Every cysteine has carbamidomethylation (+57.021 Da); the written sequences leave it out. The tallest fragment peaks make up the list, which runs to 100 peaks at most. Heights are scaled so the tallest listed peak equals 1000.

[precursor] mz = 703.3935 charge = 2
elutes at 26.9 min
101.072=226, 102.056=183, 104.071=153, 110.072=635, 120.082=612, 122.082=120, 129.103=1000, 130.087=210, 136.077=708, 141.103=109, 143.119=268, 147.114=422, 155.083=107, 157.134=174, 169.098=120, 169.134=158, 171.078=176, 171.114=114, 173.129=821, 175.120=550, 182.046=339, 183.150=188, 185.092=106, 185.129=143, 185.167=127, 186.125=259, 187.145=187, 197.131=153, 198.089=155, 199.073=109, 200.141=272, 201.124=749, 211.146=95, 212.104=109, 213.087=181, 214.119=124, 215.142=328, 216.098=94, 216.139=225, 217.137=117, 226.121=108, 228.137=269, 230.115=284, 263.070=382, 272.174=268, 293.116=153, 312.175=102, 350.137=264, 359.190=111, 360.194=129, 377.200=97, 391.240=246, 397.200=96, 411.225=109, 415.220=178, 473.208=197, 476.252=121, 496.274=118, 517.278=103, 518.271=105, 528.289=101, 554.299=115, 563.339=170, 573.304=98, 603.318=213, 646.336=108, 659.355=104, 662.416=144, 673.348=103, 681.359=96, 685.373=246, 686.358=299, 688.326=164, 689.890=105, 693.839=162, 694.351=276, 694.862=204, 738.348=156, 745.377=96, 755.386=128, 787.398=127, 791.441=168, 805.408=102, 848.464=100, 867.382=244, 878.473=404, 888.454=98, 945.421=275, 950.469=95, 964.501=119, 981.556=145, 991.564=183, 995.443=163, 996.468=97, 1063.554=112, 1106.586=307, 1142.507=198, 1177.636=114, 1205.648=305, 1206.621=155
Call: TVVDLSEVYKPR
Chance of being right: 99%
Molecular formula: C63H104N16O20 | Precursor error: +7.9 ppm | From protein: Coiled-coil domain-containing protein 93 (CCDC93, Q567U6) | Residues: 168-179 | Species: Homo sapiens
What each peak is:
a2: 173.129
b2: 201.124
Imm-Y: 136.077
y1: 175.120
y7: 878.473
y9: 1106.586
y10: 1205.648
y2: 272.174
y10 2+: 603.318
precursor-NH3 2+: 694.862
Imm-E: 102.056
y8: 991.564
b4: 415.220
y4: 563.339
y6: 791.441
y8 2+: 496.274
b4-H2O: 397.200

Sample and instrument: Origin (species): Homo sapiens. Recorded for this sample: material: kidney biopsy, formalin-fixed paraffin-embedded; clinical group: focal segmental glomerulosclerosis (children). Digestion: trypsin. Tandem mass spectra were obtained on Q Exactive HF by means of HCD fragmentation.